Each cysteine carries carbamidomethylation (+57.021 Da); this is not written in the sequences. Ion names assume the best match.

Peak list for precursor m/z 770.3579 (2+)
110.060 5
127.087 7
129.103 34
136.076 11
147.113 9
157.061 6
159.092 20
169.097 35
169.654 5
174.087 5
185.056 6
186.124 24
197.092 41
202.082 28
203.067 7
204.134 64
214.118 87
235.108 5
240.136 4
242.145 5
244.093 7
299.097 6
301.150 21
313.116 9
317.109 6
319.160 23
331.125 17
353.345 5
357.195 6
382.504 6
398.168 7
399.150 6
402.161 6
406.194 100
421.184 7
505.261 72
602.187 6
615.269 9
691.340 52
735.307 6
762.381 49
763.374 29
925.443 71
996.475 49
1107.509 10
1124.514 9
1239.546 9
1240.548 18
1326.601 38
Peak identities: 406.194 -> y4, 214.118 -> b2, 505.261 -> y5, 925.443 -> y8, 204.134 -> y2, 691.340 -> y6, 762.381 -> y7, 996.475 -> y9, 197.092 -> b2-NH3, 1326.601 -> y12, 129.103 -> y1-H2O, 763.374 -> y7 iso1, 202.082 -> internal-NS, 186.124 -> a2, 319.160 -> y3, 301.150 -> b3, 159.092 -> Imm-W, 331.125 -> internal-SDQ, 136.076 -> Imm-Y, 1107.509 -> y10-NH3, 1239.546 -> y11, 615.269 -> b6, 147.113 -> y1, 313.116 -> internal-SDQ-H2O, 244.093 -> internal-DQ, 203.067 -> internal-SD, 421.184 -> internal-YAW, 398.168 -> b4-H2O, 399.150 -> b4-NH3, 317.109 -> internal-NSD, 299.097 -> internal-NSD-H2O, 185.056 -> internal-SD-H2O, 402.161 -> internal-SDQA, 357.195 -> internal-AWV, 235.108 -> internal-AY, 174.087 -> internal-NS-CO
Interpretation: VNSDQAYAWVSDGK - very high, 99%
Precursor mass error: +0.7 ppm
Order not shown by the fragments: V1-N2, D4-Q5

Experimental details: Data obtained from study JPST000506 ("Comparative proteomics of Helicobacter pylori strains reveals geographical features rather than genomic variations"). Sample conditions: organism: Helicobacter pylori. The proteins had been digested by trypsin.